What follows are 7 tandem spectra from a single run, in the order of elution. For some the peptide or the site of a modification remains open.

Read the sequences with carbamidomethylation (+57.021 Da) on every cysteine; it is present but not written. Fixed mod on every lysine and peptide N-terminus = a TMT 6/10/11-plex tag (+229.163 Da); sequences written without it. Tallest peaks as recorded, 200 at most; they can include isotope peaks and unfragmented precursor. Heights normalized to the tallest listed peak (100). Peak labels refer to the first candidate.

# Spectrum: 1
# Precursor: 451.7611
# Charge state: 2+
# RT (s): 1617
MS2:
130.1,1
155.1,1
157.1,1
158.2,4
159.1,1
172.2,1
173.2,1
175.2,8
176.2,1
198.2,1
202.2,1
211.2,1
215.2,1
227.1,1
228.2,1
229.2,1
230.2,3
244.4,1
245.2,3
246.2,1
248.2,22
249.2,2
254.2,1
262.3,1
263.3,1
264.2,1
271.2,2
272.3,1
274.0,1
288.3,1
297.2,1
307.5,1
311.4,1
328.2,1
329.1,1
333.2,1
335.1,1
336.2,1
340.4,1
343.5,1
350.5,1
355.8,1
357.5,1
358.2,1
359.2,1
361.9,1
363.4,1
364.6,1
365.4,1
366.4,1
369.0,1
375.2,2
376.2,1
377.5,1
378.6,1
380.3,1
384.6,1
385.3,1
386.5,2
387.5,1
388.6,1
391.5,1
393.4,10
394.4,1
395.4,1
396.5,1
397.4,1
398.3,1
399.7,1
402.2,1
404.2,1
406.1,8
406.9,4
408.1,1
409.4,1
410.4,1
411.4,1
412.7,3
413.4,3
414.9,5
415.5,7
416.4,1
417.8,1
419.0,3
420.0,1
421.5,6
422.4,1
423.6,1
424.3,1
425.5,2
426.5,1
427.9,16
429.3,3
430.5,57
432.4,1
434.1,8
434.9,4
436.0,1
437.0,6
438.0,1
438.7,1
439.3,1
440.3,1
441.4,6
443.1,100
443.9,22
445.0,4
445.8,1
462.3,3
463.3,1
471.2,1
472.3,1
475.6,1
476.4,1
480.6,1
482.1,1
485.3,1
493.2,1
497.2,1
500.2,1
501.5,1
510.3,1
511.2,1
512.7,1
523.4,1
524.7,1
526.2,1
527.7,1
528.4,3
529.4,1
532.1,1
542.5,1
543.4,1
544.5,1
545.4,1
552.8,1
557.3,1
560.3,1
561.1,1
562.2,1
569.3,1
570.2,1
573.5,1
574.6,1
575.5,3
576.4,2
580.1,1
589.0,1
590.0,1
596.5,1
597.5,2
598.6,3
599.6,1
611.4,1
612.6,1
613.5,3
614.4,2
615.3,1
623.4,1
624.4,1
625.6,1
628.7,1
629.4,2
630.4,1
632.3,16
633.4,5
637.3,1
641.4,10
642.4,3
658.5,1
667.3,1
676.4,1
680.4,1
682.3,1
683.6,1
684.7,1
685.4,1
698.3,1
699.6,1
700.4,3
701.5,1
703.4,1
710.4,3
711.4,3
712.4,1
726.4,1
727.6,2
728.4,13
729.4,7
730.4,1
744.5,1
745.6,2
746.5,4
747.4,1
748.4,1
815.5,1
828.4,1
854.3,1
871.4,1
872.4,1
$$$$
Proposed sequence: not identified

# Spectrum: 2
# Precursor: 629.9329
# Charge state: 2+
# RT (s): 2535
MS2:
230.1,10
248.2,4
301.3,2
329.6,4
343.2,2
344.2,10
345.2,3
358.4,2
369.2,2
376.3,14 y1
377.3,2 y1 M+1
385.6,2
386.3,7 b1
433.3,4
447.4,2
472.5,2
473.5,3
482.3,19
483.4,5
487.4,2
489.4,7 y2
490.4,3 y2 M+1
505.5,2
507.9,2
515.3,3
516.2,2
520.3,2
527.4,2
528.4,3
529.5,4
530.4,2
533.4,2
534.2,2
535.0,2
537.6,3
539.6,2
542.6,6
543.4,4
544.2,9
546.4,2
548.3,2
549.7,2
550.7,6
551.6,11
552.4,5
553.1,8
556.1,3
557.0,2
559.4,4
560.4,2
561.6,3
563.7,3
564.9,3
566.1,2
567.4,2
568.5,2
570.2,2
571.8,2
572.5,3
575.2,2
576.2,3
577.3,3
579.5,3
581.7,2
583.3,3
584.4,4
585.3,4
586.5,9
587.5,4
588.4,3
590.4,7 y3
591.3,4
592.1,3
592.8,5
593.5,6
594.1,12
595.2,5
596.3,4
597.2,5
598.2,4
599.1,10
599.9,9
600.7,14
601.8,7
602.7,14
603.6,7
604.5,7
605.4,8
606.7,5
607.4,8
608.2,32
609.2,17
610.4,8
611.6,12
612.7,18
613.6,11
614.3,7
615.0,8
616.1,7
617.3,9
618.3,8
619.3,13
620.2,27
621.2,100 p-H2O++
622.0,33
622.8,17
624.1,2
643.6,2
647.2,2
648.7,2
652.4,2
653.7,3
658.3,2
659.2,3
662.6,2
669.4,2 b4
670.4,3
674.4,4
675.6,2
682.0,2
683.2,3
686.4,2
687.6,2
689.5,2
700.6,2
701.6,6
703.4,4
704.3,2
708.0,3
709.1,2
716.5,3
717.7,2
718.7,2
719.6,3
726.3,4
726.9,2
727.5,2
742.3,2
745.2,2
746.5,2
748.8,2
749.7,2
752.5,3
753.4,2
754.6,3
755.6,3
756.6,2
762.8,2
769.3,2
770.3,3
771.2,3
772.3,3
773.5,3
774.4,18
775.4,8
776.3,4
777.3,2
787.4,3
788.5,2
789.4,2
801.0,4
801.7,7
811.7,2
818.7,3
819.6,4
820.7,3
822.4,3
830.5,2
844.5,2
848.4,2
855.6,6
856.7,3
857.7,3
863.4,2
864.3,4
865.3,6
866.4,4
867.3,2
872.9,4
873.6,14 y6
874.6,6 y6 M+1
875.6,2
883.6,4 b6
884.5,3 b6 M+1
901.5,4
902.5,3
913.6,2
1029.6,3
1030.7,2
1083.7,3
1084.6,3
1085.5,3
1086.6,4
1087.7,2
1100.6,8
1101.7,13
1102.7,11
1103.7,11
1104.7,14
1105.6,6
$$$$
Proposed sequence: RGILTLK
Chance of being right: 0.60
Alternatives: -

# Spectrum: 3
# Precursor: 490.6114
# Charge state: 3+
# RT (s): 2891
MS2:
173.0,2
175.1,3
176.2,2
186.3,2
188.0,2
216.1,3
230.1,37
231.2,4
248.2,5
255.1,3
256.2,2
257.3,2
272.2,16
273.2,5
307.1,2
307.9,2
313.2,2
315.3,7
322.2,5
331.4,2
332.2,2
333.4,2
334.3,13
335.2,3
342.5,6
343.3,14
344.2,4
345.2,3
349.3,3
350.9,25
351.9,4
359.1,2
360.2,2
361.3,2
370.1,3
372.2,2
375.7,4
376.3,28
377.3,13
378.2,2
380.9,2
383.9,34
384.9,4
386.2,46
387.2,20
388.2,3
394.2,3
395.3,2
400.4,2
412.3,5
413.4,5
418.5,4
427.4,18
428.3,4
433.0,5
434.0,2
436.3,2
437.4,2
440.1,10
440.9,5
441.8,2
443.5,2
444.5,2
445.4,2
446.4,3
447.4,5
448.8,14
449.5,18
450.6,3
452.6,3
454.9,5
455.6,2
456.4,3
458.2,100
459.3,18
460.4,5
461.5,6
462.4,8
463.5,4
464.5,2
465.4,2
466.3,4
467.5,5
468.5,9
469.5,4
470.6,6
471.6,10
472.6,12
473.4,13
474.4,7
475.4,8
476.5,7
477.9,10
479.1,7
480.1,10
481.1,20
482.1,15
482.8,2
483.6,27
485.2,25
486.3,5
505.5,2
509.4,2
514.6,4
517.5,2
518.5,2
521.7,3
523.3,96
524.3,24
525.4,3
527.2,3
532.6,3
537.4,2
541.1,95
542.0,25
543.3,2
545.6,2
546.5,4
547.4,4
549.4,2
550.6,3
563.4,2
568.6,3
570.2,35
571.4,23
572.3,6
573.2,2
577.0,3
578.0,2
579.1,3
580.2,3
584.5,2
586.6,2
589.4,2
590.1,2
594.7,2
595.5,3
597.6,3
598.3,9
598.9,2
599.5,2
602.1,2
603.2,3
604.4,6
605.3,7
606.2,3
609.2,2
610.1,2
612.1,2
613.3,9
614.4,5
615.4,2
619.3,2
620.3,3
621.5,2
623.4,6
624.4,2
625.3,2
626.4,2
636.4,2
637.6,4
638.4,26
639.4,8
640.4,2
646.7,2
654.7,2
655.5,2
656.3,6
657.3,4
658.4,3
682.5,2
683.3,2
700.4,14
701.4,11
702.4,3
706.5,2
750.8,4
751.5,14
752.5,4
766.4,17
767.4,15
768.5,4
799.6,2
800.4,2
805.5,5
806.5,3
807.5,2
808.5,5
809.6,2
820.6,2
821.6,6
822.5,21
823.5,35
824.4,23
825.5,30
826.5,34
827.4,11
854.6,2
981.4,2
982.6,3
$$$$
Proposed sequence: no confident match

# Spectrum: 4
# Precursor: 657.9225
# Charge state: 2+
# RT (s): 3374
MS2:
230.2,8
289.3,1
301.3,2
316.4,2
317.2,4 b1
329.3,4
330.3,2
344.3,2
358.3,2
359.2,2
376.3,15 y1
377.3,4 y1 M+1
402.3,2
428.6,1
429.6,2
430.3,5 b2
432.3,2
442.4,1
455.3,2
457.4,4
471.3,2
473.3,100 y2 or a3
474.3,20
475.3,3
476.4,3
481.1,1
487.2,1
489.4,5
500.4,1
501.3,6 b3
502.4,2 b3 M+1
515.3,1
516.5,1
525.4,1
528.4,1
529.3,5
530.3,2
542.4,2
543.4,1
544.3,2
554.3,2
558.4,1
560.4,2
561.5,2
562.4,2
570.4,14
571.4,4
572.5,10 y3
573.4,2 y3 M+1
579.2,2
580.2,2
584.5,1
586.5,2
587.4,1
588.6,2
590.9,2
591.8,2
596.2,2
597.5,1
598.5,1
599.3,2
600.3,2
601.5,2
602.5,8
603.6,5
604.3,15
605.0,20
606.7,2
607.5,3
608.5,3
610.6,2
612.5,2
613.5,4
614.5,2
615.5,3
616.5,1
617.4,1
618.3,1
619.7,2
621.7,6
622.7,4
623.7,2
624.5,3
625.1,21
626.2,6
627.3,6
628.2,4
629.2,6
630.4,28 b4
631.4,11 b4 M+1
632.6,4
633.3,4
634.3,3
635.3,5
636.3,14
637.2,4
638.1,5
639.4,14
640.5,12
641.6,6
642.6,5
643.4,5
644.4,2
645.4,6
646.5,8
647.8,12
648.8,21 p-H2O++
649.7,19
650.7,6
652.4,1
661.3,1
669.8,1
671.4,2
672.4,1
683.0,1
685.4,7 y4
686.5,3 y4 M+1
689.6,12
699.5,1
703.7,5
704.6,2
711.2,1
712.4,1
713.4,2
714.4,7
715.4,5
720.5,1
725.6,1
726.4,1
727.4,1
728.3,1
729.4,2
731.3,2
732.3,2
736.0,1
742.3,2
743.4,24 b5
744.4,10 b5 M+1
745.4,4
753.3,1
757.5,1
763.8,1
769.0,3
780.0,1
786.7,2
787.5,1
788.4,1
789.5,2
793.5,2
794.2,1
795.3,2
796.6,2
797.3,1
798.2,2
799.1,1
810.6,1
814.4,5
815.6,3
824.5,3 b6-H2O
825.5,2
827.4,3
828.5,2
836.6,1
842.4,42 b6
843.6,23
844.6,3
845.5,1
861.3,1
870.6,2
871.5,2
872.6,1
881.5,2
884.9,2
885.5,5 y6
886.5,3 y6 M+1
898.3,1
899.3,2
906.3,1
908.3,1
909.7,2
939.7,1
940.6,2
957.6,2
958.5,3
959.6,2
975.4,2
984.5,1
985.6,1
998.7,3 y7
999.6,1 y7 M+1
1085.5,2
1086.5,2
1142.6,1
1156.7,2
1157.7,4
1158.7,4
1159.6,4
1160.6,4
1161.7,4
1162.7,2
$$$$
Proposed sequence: SIAELVPK
Chance of being right: 0.98
Alternatives: -

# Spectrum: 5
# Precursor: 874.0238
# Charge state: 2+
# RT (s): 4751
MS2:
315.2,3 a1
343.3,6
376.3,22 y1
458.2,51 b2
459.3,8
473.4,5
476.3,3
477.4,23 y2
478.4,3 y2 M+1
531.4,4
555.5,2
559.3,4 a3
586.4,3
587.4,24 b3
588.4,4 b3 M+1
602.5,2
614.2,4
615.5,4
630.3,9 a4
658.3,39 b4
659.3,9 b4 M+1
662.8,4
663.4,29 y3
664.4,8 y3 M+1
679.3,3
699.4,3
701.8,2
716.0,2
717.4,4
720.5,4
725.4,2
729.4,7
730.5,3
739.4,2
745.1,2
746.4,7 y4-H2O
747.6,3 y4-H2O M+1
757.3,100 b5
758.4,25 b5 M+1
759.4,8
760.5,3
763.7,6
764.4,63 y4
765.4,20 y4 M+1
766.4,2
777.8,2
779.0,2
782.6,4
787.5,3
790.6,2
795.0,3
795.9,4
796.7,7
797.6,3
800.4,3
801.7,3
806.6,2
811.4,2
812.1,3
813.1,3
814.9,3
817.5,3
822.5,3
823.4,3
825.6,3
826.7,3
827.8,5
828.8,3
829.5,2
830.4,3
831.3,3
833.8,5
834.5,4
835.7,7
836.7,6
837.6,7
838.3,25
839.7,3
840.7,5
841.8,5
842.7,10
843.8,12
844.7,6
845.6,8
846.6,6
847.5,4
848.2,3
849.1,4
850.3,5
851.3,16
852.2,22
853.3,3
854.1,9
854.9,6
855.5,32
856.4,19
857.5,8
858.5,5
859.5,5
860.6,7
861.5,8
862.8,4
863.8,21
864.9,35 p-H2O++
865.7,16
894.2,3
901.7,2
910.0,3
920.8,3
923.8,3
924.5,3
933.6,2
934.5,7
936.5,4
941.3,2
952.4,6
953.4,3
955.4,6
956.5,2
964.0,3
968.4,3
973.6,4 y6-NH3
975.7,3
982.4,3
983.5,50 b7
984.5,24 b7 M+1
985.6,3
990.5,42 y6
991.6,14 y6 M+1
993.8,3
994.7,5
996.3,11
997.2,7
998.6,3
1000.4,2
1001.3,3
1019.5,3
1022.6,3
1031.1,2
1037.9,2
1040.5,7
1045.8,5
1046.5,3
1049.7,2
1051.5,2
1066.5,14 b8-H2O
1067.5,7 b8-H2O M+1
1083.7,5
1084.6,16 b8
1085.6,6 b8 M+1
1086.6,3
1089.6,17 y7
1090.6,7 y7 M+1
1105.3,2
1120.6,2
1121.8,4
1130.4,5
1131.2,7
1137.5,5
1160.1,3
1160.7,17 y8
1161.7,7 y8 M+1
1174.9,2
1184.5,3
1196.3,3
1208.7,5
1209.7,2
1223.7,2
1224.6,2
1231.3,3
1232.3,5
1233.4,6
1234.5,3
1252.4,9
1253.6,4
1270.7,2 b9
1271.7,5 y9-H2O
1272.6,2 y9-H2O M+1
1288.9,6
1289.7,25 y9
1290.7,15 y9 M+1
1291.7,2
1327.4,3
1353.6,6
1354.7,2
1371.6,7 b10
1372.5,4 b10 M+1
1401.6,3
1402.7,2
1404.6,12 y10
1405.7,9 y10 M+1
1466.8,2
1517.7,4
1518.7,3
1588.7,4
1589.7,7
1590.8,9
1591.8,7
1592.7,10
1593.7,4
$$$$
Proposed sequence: IDEAVLITWTK
Chance of being right: 0.99
Alternatives: -

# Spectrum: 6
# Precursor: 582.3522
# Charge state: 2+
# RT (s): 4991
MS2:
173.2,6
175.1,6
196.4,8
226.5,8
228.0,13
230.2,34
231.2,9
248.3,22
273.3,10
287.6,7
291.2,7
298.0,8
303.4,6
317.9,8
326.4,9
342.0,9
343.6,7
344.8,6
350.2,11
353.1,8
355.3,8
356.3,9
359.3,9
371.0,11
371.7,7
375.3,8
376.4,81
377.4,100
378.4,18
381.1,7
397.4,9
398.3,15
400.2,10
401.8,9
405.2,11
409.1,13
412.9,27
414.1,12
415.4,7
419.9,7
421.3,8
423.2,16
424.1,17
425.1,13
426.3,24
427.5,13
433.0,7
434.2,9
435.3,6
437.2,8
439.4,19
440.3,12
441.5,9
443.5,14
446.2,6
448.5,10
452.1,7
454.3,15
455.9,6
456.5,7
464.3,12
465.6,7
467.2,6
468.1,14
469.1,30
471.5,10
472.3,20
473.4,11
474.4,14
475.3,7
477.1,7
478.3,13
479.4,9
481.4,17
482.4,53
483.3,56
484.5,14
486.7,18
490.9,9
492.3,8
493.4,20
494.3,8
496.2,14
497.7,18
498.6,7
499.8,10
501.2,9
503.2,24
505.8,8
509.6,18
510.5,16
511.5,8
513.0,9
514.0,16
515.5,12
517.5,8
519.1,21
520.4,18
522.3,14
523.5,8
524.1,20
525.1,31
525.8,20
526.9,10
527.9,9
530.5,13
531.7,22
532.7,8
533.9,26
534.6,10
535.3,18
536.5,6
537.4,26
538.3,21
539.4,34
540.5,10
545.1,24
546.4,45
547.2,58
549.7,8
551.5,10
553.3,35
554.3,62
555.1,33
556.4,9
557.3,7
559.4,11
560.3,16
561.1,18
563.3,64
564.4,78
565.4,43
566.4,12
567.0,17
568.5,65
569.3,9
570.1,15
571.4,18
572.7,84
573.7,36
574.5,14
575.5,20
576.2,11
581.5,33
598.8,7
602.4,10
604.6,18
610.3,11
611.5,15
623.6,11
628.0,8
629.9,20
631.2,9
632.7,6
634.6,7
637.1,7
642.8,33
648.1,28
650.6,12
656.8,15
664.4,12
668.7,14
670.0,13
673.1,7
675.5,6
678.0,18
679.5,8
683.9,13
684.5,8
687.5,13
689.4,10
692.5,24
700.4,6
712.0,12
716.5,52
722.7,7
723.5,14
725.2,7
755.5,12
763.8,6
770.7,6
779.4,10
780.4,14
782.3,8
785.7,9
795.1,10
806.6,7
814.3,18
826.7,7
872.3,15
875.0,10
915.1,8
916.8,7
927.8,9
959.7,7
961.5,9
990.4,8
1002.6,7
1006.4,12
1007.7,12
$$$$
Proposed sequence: no peptide assigned

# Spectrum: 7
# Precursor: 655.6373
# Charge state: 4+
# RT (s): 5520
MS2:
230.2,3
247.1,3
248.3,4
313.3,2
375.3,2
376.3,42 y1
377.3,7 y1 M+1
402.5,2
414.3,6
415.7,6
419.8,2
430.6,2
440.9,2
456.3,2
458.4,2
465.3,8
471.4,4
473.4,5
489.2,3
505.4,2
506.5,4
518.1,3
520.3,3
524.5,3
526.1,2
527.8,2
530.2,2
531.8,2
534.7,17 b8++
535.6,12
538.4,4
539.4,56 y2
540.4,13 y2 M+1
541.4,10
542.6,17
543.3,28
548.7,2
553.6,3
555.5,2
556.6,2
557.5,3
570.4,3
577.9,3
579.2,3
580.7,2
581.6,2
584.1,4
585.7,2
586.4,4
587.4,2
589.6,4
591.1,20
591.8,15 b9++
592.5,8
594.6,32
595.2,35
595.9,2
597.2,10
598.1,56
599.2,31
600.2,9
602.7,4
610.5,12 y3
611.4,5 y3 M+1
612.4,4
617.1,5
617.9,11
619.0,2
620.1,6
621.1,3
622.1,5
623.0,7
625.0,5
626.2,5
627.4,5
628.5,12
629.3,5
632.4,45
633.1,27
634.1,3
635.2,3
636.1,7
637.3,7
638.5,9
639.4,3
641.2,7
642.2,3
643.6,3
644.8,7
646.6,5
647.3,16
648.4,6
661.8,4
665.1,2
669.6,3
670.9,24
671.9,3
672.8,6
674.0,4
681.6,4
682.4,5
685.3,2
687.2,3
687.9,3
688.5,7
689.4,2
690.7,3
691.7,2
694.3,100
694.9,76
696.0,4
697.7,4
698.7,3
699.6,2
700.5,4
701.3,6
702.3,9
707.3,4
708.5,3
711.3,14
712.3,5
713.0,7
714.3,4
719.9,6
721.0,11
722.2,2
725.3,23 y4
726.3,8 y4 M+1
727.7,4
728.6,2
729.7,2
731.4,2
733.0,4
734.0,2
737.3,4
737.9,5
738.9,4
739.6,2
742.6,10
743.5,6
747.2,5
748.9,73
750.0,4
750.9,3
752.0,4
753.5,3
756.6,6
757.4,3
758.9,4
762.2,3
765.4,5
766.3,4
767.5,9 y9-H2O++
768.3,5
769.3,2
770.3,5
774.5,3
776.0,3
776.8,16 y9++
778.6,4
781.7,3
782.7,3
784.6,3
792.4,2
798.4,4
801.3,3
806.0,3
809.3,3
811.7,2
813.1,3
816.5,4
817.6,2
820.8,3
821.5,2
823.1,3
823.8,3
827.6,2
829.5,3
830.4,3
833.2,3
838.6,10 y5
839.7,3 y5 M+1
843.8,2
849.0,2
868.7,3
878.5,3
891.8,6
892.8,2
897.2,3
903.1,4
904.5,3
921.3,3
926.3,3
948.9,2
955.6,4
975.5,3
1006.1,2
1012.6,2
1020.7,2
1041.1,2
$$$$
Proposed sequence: DNALLAQLIQDKLDAYK
Chance of being right: 0.99
Alternatives: -

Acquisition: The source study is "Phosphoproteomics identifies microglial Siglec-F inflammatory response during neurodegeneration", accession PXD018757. Derived from Mus musculus. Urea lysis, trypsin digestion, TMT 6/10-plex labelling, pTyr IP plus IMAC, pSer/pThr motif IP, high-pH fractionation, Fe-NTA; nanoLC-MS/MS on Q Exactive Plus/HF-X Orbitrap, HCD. Sample conditions: method: TMT labelled, phosphopeptide enrichment, LC-MS/MS. Proteins were cut into peptides with trypsin. The method of fragmentation was CID. Fragment tolerance: 0.5 m/z.